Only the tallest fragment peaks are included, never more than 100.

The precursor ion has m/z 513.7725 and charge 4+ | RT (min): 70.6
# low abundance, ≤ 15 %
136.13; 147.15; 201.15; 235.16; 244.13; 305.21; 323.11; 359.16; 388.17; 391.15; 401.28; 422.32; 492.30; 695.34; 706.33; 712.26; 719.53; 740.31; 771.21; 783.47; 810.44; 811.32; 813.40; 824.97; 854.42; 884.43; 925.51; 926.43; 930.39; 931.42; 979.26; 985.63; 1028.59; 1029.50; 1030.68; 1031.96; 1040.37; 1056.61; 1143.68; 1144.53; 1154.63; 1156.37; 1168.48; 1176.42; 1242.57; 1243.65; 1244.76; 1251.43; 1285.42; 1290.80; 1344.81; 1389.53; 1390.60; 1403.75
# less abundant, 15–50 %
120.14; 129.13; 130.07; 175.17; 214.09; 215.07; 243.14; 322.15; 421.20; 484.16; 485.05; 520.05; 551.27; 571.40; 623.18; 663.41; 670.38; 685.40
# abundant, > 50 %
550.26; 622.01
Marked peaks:
175.17 → y1
322.15 → y2
421.20 → y3
550.26 → y4
663.41 → y5
810.44 → y6
925.51 → y7
1168.48 → y10
214.09 → b2
771.21 → b7
884.43 → b8
985.63 → b9
1056.61 → b10
1242.57 → b12
622.01 → b12++
1389.53 → b13
695.34 → b13++
305.21 → y2-NH3
484.16 → b9-H2O++
930.39 → b17-H2O++
120.14 → imm. F
422.32 → y3 M+1
551.27 → y4 M+1
1243.65 → b12 M+1
1390.60 → b13 M+1
Rank 1: VNVSHPHITAADFLEVFR (near certain)
Modifications: none
Precursor mass error: +1.0 ppm
Share of listed intensity explained: 55%
Backbone bonds with an ion: 12 of 17
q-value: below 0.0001
Observed mass: 2051.061 Da
Order not shown by the fragments: V1-N2, V3-H7

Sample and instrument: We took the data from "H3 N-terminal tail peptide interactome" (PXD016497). The origin of the sample is Xenopus laevis. Experimental condition: material: egg extract; extract: biotinylated H3.3 N-terminal tail peptide pull-down, streptavidin beads. Protein cleavage by trypsin. Mass spectrometer Orbitrap Fusion, fragmentation HCD. Fragments were measured at unit resolution, so match them within 0.5 m/z.